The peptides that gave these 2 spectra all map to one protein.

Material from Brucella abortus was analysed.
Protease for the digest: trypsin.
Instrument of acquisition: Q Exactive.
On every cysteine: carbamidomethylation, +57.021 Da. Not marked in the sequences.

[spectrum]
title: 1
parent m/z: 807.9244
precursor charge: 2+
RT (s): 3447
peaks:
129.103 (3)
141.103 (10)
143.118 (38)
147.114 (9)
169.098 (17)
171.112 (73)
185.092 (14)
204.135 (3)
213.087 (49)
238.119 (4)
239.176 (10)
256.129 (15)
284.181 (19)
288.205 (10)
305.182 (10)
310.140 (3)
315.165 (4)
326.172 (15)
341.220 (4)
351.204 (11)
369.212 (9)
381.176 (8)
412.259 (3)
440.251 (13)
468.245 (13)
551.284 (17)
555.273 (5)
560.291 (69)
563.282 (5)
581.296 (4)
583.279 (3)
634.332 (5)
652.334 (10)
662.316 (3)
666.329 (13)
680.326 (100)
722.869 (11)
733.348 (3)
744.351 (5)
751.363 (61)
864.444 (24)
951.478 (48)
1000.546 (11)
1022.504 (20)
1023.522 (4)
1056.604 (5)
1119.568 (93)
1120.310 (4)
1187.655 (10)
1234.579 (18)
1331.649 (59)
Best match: AVLPDPASLAPDYTGK - confident
Peak identities: {"147.114": "y1", "204.135": "y2", "305.182": "y3", "468.245": "y4", "583.279": "y5", "680.326": "y6", "751.363": "y7", "864.444": "y8", "951.478": "y9", "1119.568": "y11", "560.291": "y11(2+)", "1331.649": "y13", "666.329": "y13(2+)", "722.869": "y14(2+)", "171.112": "b2", "129.103": "y1-H2O", "662.316": "y6-H2O", "733.348": "y7-H2O", "551.284": "y11-H2O(2+)", "143.118": "a2", "141.103": "internal-PA-CO", "169.098": "internal-PA", "185.092": "internal-PD-CO", "213.087": "internal-PD", "238.119": "internal-PAS-H2O", "256.129": "internal-PAS", "310.140": "internal-PDP", "326.172": "internal-LPD", "369.212": "internal-PASL", "381.176": "internal-PDPA", "440.251": "internal-PASLA", "581.296": "internal-PDPASL"}

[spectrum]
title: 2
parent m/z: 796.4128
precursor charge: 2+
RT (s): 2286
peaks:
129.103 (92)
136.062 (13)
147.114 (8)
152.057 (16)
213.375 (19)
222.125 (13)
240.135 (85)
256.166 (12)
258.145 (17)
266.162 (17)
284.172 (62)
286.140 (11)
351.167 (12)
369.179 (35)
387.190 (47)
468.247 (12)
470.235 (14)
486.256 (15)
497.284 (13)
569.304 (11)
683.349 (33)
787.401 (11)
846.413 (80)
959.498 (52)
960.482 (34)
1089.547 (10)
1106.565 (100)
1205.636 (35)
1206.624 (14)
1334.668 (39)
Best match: EKEVFIYNVADHK - confident
Peak identities: {"147.114": "y1", "284.172": "y2", "470.235": "y4", "569.304": "y5", "683.349": "y6", "846.413": "y7", "959.498": "y8", "1106.565": "y9", "1205.636": "y10", "1334.668": "y11", "258.145": "b2", "387.190": "b3", "486.256": "b4", "129.103": "y1-H2O", "266.162": "y2-H2O", "1089.547": "y9-NH3", "240.135": "b2-H2O", "369.179": "b3-H2O", "468.247": "b4-H2O", "787.401": "p-H2O(2+)", "286.140": "internal-VAD"}

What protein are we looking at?
Saccharopine dehydrogenase family protein (BruAb1_0361, Q57F24).

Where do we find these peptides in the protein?
AVLPDPASLAPDYTGK (299-314), EKEVFIYNVADHK (329-341).

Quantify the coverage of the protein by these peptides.
The protein has 413 residues and they cover 29 of them (7%).